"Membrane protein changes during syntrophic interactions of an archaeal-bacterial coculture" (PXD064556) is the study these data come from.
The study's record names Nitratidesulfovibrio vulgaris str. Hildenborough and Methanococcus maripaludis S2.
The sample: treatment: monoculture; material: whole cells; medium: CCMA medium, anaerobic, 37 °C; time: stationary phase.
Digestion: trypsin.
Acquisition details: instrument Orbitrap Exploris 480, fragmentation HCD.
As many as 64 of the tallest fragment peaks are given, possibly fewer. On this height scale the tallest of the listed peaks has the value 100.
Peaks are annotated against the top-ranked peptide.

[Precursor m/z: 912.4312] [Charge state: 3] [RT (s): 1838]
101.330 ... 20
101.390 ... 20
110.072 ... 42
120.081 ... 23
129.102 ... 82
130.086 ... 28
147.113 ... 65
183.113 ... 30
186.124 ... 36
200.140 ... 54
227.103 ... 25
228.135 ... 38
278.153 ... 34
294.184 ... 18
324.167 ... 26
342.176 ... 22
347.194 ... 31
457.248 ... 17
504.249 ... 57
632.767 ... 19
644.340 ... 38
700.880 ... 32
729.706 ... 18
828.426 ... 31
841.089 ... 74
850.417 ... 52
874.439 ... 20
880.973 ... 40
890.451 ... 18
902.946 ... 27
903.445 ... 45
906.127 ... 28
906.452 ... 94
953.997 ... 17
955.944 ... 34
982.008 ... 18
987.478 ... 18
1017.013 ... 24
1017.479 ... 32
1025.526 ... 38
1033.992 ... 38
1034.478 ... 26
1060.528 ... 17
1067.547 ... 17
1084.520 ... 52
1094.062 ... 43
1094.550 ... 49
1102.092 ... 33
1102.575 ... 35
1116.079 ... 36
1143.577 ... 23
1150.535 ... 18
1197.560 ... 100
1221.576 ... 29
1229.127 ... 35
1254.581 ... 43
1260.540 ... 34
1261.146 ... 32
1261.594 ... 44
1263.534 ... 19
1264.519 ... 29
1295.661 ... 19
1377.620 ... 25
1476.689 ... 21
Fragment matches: 110.072 imm. H, 120.081 imm. F, 129.102 y1-H2O, 130.086 y1-NH3, 147.113 y1, 200.140 a2, 228.135 b2, 294.184 y2, 324.167 b3-H2O, 342.176 b3, 457.248 y3, 955.944 y17++, 987.478 b19-H2O++, 1033.992 y19++, 1084.520 y20++, 1197.560 y22++, 1254.581 y23++, 1260.540 y11
Peptide matches:
1) QVNPETGVAEISHLNEGESDTAYFK (90%)
Modifications: none
Elemental formula: C118H179N31O44
Error: -0.2 ppm
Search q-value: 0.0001
From protein: Uncharacterized protein (MMP0636, Q6LZJ1)
Residues: 83-107
Organism: Methanococcus maripaludis
Neutral mass: 2734.272 Da